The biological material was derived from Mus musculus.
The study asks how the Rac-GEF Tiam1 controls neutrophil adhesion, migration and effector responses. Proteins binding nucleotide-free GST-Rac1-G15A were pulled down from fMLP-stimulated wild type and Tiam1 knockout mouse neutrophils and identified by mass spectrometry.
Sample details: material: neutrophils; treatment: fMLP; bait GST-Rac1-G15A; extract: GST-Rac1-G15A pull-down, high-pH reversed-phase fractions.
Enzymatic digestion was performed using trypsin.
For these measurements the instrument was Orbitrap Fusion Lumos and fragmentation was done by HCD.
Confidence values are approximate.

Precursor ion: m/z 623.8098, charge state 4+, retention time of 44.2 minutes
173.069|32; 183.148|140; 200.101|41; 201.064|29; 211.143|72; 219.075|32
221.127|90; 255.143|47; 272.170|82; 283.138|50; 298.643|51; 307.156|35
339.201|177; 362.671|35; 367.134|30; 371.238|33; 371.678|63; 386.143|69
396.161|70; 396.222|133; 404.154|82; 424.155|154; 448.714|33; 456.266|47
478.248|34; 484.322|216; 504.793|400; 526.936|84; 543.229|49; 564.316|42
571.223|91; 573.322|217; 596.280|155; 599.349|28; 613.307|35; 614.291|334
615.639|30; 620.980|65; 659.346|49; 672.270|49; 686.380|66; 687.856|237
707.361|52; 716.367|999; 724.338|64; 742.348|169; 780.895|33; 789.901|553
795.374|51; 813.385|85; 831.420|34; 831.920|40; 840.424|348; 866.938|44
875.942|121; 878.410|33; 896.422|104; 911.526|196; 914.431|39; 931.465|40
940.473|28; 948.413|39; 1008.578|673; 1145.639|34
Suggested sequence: unassigned
Observed mass: 2491.210 Da